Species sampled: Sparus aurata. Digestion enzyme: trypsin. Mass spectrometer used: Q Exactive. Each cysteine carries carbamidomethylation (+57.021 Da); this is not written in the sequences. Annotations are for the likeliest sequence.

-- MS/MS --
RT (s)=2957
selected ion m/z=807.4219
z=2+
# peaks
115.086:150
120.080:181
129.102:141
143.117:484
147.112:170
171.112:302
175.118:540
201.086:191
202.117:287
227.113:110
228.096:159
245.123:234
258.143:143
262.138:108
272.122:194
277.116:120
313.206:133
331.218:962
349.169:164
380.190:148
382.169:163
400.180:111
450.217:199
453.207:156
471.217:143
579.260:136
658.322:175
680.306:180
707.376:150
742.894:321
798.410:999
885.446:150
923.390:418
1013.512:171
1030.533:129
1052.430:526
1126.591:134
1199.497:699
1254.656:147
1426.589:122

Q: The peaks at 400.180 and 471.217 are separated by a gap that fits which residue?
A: Between the peaks lies a gap of 71.037, matching alanine (A), for which the residue mass is 71.037.

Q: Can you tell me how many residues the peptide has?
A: It contains 16 residues.

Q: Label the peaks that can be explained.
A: 175.118 (y1 +R); 331.218 (y2 +R); 1030.533 (y9); 707.376 (y14^2+); 742.894 (y15^2+ +A); 201.086 (b2 +EA); 272.122 (b3 +A); 400.180 (b5 +AG); 471.217 (b6 +A); 313.206 (y2-18); 658.322 (y6-17); 885.446 (y8-17); 1013.512 (y9-17); 1126.591 (y10-17); 1254.656 (y12-17); 382.169 (b5-18); 453.207 (b6-18); 798.410 (p-18^2+)

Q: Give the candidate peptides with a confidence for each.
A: EAAAGALQNITAGDRR
Probability correct: 99%

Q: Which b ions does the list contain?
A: b2, b3, b5 and b6.